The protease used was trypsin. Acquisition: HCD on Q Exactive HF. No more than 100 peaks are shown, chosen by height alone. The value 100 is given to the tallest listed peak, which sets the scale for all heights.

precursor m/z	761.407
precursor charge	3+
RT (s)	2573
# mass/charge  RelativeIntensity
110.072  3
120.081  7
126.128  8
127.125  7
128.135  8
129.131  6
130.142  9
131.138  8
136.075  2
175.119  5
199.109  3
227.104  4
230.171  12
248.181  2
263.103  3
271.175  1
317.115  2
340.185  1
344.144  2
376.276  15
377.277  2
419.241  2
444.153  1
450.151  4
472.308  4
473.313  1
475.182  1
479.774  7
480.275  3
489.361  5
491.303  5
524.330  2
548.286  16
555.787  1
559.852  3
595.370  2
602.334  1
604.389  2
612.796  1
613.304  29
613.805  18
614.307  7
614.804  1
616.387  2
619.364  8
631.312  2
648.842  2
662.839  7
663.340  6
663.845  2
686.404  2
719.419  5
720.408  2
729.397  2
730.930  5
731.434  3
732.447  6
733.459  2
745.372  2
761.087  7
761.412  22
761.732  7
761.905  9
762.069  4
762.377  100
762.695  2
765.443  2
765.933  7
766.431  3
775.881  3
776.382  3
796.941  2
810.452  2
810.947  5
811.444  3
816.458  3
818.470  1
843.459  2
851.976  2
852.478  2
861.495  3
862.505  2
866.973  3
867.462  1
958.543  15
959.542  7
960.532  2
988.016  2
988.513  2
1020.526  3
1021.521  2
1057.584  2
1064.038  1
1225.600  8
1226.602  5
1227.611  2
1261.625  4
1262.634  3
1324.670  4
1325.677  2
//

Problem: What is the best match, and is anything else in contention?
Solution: [+229.1629]-RFFQAAC[+57.0215]DVPELQDK[+229.1629]
Confidence: 99%
Competing matches: none close

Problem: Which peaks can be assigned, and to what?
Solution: {"613.304": "b8++", "613.805": "b8++ isotope", "376.276": "y1+", "958.543": "y6+", "230.171": "cleaved tag", "130.142": "reporter", "131.138": "reporter", "126.128": "reporter", "619.364": "y3+", "128.135": "reporter", "1225.600": "b8+", "662.839": "b9++", "479.774": "y6++", "120.081": "immonium F", "959.542": "y6+ isotope", "614.307": "b8++ 2nd isotope", "127.125": "reporter", "129.131": "reporter", "732.447": "y4+", "663.340": "b9++ isotope", "491.303": "y2+", "1226.602": "b8+ isotope", "227.104": "int(PE)", "1324.670": "b9+", "775.881": "b11++", "861.495": "y5+", "199.109": "int(PE-CO)", "480.275": "y6++ isotope", "776.382": "b11++ isotope", "862.505": "y5+ isotope", "1227.611": "b8+ 2nd isotope", "1325.677": "b9+ isotope", "663.845": "b9++ 2nd isotope", "377.277": "y1+ isotope", "555.787": "b7++", "340.185": "int(PEL)", "614.804": "b8++ 3rd isotope", "602.334": "y3-NH3+"}